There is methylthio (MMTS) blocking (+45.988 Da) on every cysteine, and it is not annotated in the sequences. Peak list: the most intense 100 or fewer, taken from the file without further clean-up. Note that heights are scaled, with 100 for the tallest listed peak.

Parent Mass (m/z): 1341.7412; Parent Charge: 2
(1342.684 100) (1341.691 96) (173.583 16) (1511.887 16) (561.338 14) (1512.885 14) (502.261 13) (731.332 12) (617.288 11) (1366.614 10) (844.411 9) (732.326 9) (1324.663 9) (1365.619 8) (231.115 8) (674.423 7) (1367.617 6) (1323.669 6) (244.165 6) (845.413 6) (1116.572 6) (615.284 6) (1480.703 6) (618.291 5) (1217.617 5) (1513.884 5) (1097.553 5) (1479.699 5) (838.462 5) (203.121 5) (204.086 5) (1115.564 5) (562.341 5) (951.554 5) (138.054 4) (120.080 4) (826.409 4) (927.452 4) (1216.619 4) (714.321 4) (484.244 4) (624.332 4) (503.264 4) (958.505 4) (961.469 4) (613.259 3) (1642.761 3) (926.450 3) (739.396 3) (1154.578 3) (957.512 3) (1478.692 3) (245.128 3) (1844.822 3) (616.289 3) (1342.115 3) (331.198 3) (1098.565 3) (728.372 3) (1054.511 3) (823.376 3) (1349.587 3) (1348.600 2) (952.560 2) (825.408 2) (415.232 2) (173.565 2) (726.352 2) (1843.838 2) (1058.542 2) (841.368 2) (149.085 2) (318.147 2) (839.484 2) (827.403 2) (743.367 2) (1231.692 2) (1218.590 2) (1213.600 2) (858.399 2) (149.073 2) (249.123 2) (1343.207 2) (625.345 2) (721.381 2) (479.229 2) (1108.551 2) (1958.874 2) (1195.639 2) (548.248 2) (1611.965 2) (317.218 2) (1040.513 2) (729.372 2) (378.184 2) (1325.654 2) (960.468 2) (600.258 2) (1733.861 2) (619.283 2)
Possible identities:
- LSSNGNGIDLTVPLAGEASLVLPFIGK (confidence 0.90)
Mods: none
Calculated mass: 2681.4640 Da
Bonds covered: 6 of 26
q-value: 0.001
Source protein: BPI fold-containing family A member 2 (Bpifa2, P07743)
Position in protein: 103-129
Species: Mus musculus
Observed mass: 2681.468 Da
Peak annotations: F immonium = 120.080, y3 = 317.218, y5 = 561.338, y5 iso1 = 562.341, b7-17 = 613.259, y6 = 674.423, b8 = 743.367, b9-17 = 841.368, b9 = 858.399, b11-18 = 1054.511, b12-17 = 1154.578, y15 = 1511.887, y15 iso1 = 1512.885, y15 iso2 = 1513.884

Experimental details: The sample was prepared from Mus musculus. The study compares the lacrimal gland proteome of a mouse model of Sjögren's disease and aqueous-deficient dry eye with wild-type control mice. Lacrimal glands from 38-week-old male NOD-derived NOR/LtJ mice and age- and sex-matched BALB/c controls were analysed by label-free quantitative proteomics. Lacrimal glands lysed in 8 M urea buffer, sonicated; 200 µg protein digested with trypsin/Lys-C on S-Trap; nanoLC (C18, 120 min gradient) on Orbitrap Fusion, DDA top-20 HCD, label-free quantitation. Recorded for this sample: material: lacrimal gland; strain: NOR/LtJ (NOD-derived); health: Sjögren's disease model (dry eye); time: 38 weeks of age; extract: urea lysate, S-Trap tryptic digest. The protein sample was treated with trypsin for digestion. Mass spectrometer Orbitrap Fusion ETD, fragmentation HCD.